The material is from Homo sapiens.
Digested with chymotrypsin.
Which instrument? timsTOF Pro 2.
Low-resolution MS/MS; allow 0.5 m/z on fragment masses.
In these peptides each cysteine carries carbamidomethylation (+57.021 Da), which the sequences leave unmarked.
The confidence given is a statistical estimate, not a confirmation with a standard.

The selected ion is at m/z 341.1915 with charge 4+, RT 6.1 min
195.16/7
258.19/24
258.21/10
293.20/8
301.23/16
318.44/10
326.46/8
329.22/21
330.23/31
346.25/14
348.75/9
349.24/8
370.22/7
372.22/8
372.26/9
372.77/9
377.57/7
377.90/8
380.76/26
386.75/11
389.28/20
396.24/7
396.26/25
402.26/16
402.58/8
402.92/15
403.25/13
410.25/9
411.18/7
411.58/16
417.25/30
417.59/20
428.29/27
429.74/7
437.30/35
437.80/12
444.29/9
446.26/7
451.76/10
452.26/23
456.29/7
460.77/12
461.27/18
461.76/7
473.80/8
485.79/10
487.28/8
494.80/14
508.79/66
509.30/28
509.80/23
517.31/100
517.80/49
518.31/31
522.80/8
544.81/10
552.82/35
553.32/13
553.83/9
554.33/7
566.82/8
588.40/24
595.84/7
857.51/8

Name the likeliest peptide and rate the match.
RTACERAKRTL
Match confidence: 0.99
Could also be: none

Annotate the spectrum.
{"y3^2": 195.16, "b2": 258.19, "a3": 301.23, "b3": 329.22, "y3-NH3": 372.26, "y6^2": 372.77, "y3": 389.28, "y7^2": 437.30, "a4": 461.27, "b8^2": 487.28, "y4 or y8^2": 517.31, "y9^2": 552.82, "y5": 588.40}

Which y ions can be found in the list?
y3, y5, y6, y7 and y9.

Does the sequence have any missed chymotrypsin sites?
Missed cleavages: none.